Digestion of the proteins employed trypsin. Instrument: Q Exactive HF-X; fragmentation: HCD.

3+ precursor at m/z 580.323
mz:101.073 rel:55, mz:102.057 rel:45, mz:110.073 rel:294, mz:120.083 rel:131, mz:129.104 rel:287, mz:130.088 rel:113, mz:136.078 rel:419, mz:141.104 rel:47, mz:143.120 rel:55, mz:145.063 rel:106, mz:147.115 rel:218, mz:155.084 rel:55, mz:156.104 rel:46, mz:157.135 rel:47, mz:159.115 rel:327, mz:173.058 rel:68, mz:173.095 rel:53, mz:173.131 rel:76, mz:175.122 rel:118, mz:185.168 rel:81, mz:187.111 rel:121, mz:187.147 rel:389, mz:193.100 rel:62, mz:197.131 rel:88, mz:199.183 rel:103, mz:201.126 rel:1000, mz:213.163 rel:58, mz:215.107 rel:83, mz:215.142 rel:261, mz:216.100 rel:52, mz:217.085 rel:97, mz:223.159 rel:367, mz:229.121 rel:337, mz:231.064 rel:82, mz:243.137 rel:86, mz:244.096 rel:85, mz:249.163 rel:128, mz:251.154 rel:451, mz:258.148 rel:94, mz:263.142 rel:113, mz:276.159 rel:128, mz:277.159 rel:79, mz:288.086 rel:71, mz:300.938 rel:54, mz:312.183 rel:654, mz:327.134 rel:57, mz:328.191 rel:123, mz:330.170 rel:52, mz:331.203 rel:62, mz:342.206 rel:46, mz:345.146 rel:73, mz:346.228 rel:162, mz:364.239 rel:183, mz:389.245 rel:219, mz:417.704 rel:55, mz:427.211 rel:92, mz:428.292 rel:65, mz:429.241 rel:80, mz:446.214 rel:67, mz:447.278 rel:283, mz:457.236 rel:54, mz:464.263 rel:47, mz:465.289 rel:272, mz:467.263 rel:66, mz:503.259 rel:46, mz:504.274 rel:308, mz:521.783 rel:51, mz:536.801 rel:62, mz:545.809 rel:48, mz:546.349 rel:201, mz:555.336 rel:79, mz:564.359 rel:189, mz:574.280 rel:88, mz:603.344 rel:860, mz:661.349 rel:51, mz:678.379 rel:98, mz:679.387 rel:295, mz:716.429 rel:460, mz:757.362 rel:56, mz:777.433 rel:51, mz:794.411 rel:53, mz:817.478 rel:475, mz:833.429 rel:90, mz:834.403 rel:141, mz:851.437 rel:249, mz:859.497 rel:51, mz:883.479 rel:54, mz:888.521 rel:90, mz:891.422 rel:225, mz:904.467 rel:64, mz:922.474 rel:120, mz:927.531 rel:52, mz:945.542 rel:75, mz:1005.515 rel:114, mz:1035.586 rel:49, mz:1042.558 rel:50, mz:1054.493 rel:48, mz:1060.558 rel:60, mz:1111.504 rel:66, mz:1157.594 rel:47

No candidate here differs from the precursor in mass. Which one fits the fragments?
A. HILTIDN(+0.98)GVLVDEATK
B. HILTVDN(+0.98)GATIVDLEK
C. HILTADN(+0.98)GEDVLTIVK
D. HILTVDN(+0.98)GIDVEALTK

B, HILTVDN(+0.98)GATIVDLEK.

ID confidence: 0.99
Peak identities: Imm-E = 102.057; Imm-H = 110.073; y1-H2O = 129.104; y1-NH3 = 130.088; internal N(+0.98)G-CO = 145.063; y1 = 147.115; internal AT-H2O = 155.084; internal N(+0.98)G = 173.058; internal AT = 173.095; internal TV-CO = 173.131; internal IV-CO = 185.168; internal VD-CO = 187.111; internal LT-CO = 187.147; internal LT-H2O = 197.131; internal TV = 201.126; internal IV = 213.163; internal VD = 215.107; internal LT = 215.142; a2 = 223.159; internal DL = 229.121; internal DN(+0.98) = 231.064; internal LE = 243.137; internal N(+0.98)GA = 244.096; b2 = 251.154; y2-H2O = 258.148; y2 = 276.159; internal DN(+0.98)G = 288.086; internal IVD = 328.191; internal N(+0.98)GAT = 345.146; b3-H2O = 346.228; b3 = 364.239; y3 = 389.245; b8-NH3++ = 417.704; internal LTVD = 429.241; b4-H2O = 447.278; internal VDLE = 457.236; y9-H2O++ = 464.263; b4 = 465.289; b10-H2O++ = 503.259; y4 = 504.274; y10-H2O++ = 521.783; b5-H2O = 546.349; b5 = 564.359; y5 = 603.344; b6 = 679.387; y6 = 716.429; b7 = 794.411; y7 = 817.478; b8-H2O = 833.429; b8-NH3 = 834.403; b8 = 851.437; y8 = 888.521; b9-H2O = 904.467; b9 = 922.474; y9-H2O = 927.531; y9 = 945.542; b10-H2O = 1005.515; y10-H2O = 1042.558; y10 = 1060.558; y11-H2O = 1157.594